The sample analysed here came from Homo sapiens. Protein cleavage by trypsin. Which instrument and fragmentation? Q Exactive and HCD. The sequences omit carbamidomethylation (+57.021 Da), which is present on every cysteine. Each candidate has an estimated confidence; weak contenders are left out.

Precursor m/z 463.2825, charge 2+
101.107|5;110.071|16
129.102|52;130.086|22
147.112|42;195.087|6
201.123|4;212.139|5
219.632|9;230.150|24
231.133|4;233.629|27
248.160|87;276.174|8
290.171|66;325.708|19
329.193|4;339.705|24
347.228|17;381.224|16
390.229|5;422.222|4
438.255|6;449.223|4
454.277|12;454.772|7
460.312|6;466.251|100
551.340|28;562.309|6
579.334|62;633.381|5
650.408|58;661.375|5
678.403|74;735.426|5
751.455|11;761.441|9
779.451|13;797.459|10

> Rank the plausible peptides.
RATHLVTK - secure, 99%

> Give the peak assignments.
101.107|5 imm K;110.071|16 imm H
129.102|52 y1-H2O;130.086|22 y1-NH3
147.112|42 y1;195.087|6 none
201.123|4 int. VT;212.139|5 none
219.632|9 none;230.150|24 y2-H2O
231.133|4 y2-NH3;233.629|27 b4^2+
248.160|87 y2;276.174|8 none
290.171|66 b5^2+;325.708|19 none
329.193|4 b3;339.705|24 b6^2+
347.228|17 y3;381.224|16 b7-H2O^2+
390.229|5 b7^2+;422.222|4 none
438.255|6 a4;449.223|4 b4-NH3
454.277|12 p-H2O^2+;454.772|7 p-NH3^2+
460.312|6 y4;466.251|100 b4
551.340|28 a5;562.309|6 b5-NH3
579.334|62 b5;633.381|5 none
650.408|58 a6;661.375|5 b6-NH3
678.403|74 b6;735.426|5 none
751.455|11 a7;761.441|9 b7-H2O
779.451|13 b7;797.459|10 none

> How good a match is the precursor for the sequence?
Since the calculated m/z is 463.2825, the error works out to -0.1 ppm.

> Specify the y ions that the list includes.
y1, y2, y3 and y4.

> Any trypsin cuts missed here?
The missed-cleavage count is 1, with no cut after R1.